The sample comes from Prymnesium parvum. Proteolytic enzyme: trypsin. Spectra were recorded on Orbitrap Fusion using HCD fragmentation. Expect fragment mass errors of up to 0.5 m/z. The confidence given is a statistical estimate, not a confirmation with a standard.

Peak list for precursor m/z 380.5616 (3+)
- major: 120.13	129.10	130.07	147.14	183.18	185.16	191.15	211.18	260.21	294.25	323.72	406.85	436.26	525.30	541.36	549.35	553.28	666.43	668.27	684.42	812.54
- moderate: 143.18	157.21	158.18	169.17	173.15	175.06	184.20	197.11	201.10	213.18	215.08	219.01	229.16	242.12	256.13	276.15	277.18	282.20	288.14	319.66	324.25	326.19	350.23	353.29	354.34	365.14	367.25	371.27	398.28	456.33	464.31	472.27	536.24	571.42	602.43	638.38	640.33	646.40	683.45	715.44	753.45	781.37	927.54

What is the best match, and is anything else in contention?
* VLDPLRGELK - confident

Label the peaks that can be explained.
y1-H2O (129.10); y1 (147.14); a2 (185.16); b2 (213.18); y2-H2O (242.12); y2 (260.21); b7-H2O²⁺ (367.25); y3-H2O (371.27); y7²⁺ (406.85); y8²⁺ (464.31); y5 (602.43); y6 (715.44); y7 (812.54); y8 (927.54)

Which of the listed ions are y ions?
y1, y2, y5, y6, y7 and y8.

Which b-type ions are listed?
b2.

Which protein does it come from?
U-box domain-containing protein (AB1Y20_011561, A0AB34IGV7), residues 178 to 187.